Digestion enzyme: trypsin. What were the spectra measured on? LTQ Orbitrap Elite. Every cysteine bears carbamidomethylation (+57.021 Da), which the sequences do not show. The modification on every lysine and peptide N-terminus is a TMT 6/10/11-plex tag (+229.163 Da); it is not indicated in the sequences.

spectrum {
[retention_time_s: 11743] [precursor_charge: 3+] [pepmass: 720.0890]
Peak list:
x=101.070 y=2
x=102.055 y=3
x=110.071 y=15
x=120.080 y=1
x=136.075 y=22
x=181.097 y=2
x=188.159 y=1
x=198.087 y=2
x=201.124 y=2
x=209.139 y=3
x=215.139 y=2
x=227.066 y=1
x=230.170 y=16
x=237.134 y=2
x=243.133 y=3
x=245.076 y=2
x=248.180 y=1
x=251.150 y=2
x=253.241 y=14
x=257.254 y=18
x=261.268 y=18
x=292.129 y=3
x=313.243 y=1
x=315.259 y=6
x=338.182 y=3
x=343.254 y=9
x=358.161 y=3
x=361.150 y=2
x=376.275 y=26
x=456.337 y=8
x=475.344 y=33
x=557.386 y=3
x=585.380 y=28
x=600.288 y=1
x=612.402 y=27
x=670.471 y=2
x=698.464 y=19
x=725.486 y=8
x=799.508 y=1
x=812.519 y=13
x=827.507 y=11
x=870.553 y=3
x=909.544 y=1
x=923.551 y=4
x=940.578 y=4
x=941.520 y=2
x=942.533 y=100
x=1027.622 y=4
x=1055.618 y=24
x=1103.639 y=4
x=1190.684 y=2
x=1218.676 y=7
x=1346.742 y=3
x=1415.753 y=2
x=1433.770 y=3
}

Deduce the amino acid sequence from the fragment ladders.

The precursor sits at m/z 720.0890 with charge 3+, so the neutral mass is 2157.245 Da.

In the y series, reading runs from the C-terminus and begins at water plus a proton (19.018):
y1 376.275: +357.257 = K(+229.16)
y2 475.344: +99.069 = V
y3 612.402: +137.058 = H
y4 725.486: +113.084 = L/I
y5 812.519: +87.033 = S
y6 940.578: +128.059 = Q
y7 1103.639: +163.061 = Y
MH+ - last y ion: 1054.61 = a gap (residues unknown)

Reading from the N-terminal end, the b series starts at a proton (1.007):
b1 343.254: +342.247 = L/I with the terminal +229.16
b2 456.337: +113.083 = L/I
b3 585.380: +129.043 = E
b4 698.464: +113.084 = L/I
b5 827.507: +129.043 = E
b6 942.533: +115.026 = D
b7 1055.618: +113.085 = L/I
b8 1218.676: +163.058 = Y
b9 1346.742: +128.066 = Q
b10 1433.770: +87.028 = S

The assignment is ILELEDIYQSLHVK, and calculation gives its mass as 2157.245 Da. The mass differences alone cannot distinguish L from I.

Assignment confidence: firm
Peaks accounted for: [(101.070, "immonium Q"), (102.055, "immonium E"), (110.071, "immonium H"), (136.075, "immonium Y"), (201.124, "internal-SL"), (209.139, "internal-HV-CO"), (215.139, "internal-LE-CO"), (227.066, "internal-ED-H2O"), (230.170, "tag ion"), (237.134, "internal-HV"), (243.133, "internal-LE"), (245.076, "internal-ED"), (251.150, "internal-LH"), (292.129, "internal-YQ"), (315.259, "a1"), (338.182, "internal-SLH"), (343.254, "b1"), (358.161, "internal-LED"), (376.275, "y1"), (456.337, "b2"), (475.344, "y2"), (557.386, "a3"), (585.380, "b3"), (612.402, "y3"), (670.471, "a4"), (698.464, "b4"), (725.486, "y4"), (799.508, "a5"), (812.519, "y5"), (827.507, "b5"), (923.551, "y6-NH3"), (940.578, "y6"), (942.533, "b6"), (1027.622, "a7"), (1055.618, "b7"), (1103.639, "y7"), (1190.684, "a8"), (1218.676, "b8"), (1346.742, "b9"), (1415.753, "b10-H2O"), (1433.770, "b10")]